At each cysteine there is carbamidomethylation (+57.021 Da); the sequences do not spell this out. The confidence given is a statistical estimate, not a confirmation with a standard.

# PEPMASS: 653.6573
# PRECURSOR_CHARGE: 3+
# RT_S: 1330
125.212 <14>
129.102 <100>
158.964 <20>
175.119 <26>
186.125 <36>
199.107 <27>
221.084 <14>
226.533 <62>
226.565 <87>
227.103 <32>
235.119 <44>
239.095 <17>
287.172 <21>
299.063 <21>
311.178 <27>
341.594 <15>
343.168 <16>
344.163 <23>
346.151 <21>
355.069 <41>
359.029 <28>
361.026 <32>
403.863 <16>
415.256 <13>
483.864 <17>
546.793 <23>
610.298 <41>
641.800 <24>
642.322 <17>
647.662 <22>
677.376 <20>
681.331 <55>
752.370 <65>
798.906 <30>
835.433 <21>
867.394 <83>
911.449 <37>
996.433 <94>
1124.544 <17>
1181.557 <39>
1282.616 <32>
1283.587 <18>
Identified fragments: y1 (175.12), GK internal (186.13), PE-CO internal (199.11), PE internal (227.10), b2 (235.12), TGK internal (287.17), b3-H2O (346.15), TLVT internal (415.26), b10^2 (546.79), y5 (610.30), y12^2 (641.80), prec-H2O^3 (647.66), y6 (681.33), y7 (752.37), b8 (835.43), y8 (867.39), y17^2 (911.45), y9 (996.43), y10 (1124.54), y11 (1181.56), y12 (1282.62)
Candidates, best first: {"HPETLVTGKEDAASNYAR": "99%"}
Modified residues: none; Formula: C83H131N25O30; Monoisotopic mass: 1957.9494 Da; Share of listed intensity explained: 55%; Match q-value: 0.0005; Neutral mass: 1957.950 Da

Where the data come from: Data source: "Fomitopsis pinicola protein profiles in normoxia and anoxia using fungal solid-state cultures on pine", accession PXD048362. The sample was prepared from Fomitopsis pinicola. Proteins were proteolysed with trypsin. MS instrument: Orbitrap Exploris 480.